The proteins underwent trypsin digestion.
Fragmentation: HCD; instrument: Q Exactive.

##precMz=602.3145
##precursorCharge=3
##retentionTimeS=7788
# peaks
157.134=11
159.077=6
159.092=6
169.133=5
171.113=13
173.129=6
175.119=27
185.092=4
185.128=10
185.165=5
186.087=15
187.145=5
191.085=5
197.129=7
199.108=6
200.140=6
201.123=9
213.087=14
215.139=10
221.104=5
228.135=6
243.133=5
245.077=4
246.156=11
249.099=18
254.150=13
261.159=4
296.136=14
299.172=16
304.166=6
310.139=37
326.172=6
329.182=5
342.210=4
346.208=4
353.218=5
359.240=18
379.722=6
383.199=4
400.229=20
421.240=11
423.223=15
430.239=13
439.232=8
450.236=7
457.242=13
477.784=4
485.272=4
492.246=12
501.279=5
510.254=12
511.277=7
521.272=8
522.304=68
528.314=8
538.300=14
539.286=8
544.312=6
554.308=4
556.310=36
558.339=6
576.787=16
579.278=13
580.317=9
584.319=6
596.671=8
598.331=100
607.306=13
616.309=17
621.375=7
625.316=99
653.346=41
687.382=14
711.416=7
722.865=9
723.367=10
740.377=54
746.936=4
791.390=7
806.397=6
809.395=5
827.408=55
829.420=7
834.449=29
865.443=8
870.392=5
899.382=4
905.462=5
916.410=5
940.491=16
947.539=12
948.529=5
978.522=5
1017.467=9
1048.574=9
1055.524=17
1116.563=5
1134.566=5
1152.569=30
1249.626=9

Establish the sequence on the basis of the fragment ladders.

The neutral mass of the precursor (m/z 602.3145, 3+) is 1803.922 Da.

y series read C-terminus first; origin at water plus a proton (19.018):
y1 175.119: +156.101 = R
y2 246.156: +71.037 = A
y3 359.240: +113.084 = L/I
y4 522.304: +163.064 = Y
y5 653.346: +131.042 = M
y6 740.377: +87.031 = S
y7 827.408: +87.031 = S
y8 940.491: +113.083 = L/I
y9 1055.524: +115.033 = D
y11 1249.626: +194.102 = tentatively P + P
Last y ion to MH+: 555.30 = unidentified residues

b ions, from the N-terminus, starting at a proton (1.007):
b2 159.077: +158.070 = a gap (could be A + S, or G + T, in either order)
b4 329.182: +170.105 = a gap (could be A + V, or G + L/I, in either order)
b5 457.242: +128.060 = Q
b6 556.310: +99.068 = V
b ion 865.443: +309.133 = unidentified residues
b ion 978.522: +113.079 = L/I

Combined: (158.070 Da)(170.105 Da)QV(194.102 Da)DLSSMYLAR. These steps give only the mass of each gap. Each L may be isoleucine.

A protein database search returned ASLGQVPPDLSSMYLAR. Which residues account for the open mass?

Gap 158.070 -> AS (158.069)
Gap 170.105 -> LG (170.106)
Gap 194.102 -> PP (194.106)
Its calculated mass is 1803.919 Da, and the precursor gives 1803.922.

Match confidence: confident, 99%
Interpreted peaks:
int. LA-CO 157.134
b(2) 159.077
int. VP-CO 169.133
int. LG 171.113
int. SL-CO 173.129
y(1) 175.119
int. PD-CO 185.092
int. LA 185.128
int. GQ 186.087
int. VP 197.129
int. QV-CO 200.140
int. SL 201.123
int. PD 213.087
int. QV 228.135
y(2) 246.156
b(3)-H2O 254.150
int. LGQ 299.172
int. PPD 310.139
int. PDL 326.172
b(4) 329.182
y(3)-NH3 342.210
y(3) 359.240
int. PPDL 423.223
b(5)-H2O 439.232
b(5) 457.242
int. PPDLS 510.254
y(4) 522.304
a(6) 528.314
b(6)-H2O 538.300
b(6)-NH3 539.286
b(6) 556.310
y(10)++ 576.787
y(11)-H2O++ 616.309
y(11)++ 625.316
y(5) 653.346
y(6) 740.377
y(7)-H2O 809.395
y(7) 827.408
b(9) 865.443
y(8) 940.491
b(10) 978.522
y(9) 1055.524
y(11) 1249.626